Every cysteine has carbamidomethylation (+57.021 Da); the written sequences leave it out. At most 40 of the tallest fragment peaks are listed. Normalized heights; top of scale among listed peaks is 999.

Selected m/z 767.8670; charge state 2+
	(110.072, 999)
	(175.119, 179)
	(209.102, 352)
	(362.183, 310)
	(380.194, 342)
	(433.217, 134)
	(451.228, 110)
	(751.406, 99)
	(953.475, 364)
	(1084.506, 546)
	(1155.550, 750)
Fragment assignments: 175.12 y1 +R, 751.41 y6, 953.48 y8 +SD, 1084.51 y9 +M, 1155.55 y10 +A, 380.19 b3 +EIH, 451.23 b4 +A, 362.18 b3-H2O, 433.22 b4-H2O, 209.10 HA internal, 110.07 imm H
Peptide: EIHAMSDSFQTLR
Confidence in the match: fairly high, 90%
Formula: C65H103N19O22S; Intensity explained: 100%; Bonds covered: 5 of 12

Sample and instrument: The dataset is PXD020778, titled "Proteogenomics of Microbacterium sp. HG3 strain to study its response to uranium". Sample: Microbacterium sp. Sample conditions: strain: HG3. The enzyme used for digestion was trypsin. Measured on Q Exactive HF.